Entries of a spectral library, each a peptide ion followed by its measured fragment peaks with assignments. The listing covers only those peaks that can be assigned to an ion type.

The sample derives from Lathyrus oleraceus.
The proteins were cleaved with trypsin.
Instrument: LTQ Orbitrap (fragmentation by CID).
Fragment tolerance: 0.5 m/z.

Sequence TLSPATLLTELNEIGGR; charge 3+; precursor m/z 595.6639
187.0  96 a2 | 215.1  203 b2 | 232.1  388 y2
289.1  813 y3 | 302.2  87 b3 | 379.9  113 y7++
402.2  718 y4 | 403.3  112 y4 isotope | 444.4  77 y8++
494.9  246 y9++ | 505.5  214 b10-H2O++ | 531.4  187 y5
551.3  248 y10++ | 562.0  193 b11-H2O++ | 570.7  300 b11++
571.4  439 b6 | 628.2  211 b12++ or y6-NH3 | 645.3  606 y6
646.4  226 y6 isotope | 666.5  132 b7-H2O | 683.4  163 b13-H2O++
684.3  399 b7 | 685.3  130 b7 isotope | 692.6  646 b13++
742.6  264 y14++ | 749.1  589 b14++ | 758.4  343 y7
759.4  130 y7 isotope | 768.4  247 b15-H2O++ | 777.3  999 b15++
786.2  988 y15++ | 797.3  311 b8 | 798.4  149 b8 isotope
1027.5  238 b10 | 1028.5  117 b10 isotope | 1383.6  84 b13
Certainty: 0.99

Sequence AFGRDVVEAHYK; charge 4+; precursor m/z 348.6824
120.0  35 immonium F | 191.1  97 a2 | 219.1  39 b2
259.7  39 y4++ | 392.0  999 y10+++ | 441.1  296 y11+++
Certainty: 0.99

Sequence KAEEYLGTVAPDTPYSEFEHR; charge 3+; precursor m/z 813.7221
312.2  116 y2 | 484.4  61 y7++ | 533.0  313 y8++
583.5  783 y9++ | 588.4  124 y4 | 641.0  58 y10++
680.3  252 y11-H2O++ or b13-NH3++ | 689.6  999 y11++ | 715.8  62 y12-H2O++
717.4  100 y5 | 725.1  439 y12++ | 734.3  126 b6
774.6  104 y13++ | 804.3  203 y6 | 805.4  52 y6 isotope
874.4  106 b8-H2O | 875.5  59 b8-H2O isotope | 892.4  110 b8
910.1  76 y16++ | 967.4  114 y7 | 968.4  56 y7 isotope
973.5  70 b9-H2O | 991.6  394 y17++ or b9 | 1062.5  661 b10
1063.5  321 b10 isotope | 1064.5  630 y8 | 1065.5  303 y8 isotope
1120.7  90 y19++ | 1133.3  62 b20++ | 1156.0  132 y20++
1165.5  85 y9 | 1166.5  71 y9 isotope | 1274.5  162 b12
1275.6  119 b12 isotope | 1359.6  60 y11-H2O | 1375.6  112 b13
1376.7  97 b13 isotope | 1377.6  327 y11 | 1378.5  260 y11 isotope
1448.5  54 y12
Certainty: 0.99

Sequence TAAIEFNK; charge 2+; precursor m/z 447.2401
145.0  115 a2 | 173.0  199 b2 | 244.0  122 b3
329.2  54 a4 | 357.3  84 b4 | 361.2  35 y6++
408.2  68 y3 | 438.1  136 parent-H2O++ | 468.2  22 b5-H2O
486.3  42 b5 | 537.3  288 y4 | 538.3  25 y4 isotope
650.4  249 y5 | 651.4  25 y5 isotope | 721.4  999 y6
722.5  122 y6 isotope
Certainty: 0.99